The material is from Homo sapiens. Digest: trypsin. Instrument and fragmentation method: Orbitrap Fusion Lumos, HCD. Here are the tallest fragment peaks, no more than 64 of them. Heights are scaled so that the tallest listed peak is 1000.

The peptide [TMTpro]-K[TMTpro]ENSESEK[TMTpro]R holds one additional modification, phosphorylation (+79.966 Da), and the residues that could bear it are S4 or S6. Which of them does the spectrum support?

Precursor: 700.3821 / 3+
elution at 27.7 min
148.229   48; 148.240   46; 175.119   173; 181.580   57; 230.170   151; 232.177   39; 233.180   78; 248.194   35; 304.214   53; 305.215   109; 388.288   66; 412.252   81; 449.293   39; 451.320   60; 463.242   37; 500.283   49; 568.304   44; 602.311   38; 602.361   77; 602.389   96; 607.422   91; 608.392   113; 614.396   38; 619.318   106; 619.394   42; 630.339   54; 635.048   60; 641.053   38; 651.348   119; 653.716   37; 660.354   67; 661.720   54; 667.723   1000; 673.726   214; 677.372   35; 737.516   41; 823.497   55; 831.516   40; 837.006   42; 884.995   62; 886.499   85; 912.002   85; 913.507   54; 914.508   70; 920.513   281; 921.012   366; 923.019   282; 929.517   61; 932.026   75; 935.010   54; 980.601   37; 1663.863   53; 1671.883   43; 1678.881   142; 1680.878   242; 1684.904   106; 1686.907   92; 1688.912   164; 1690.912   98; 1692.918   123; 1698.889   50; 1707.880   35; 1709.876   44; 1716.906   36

The modification is placed on S4, which gives [TMTpro]-K[TMTpro]ENS[Phospho]ESEK[TMTpro]R. Looking at y4^2 at 412.252 and y4 at 823.497, the match is with S4, not with S6.

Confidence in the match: firm
Fragment matches: 175.119 is y1, 607.422 is y2, 304.214 is y2^2, 823.497 is y4, 412.252 is y4^2, 737.516 is b1, 980.601 is b3, 568.304 is y7-H3PO4^2, 667.723 is prec-H3PO4^3, 305.215 is whole tag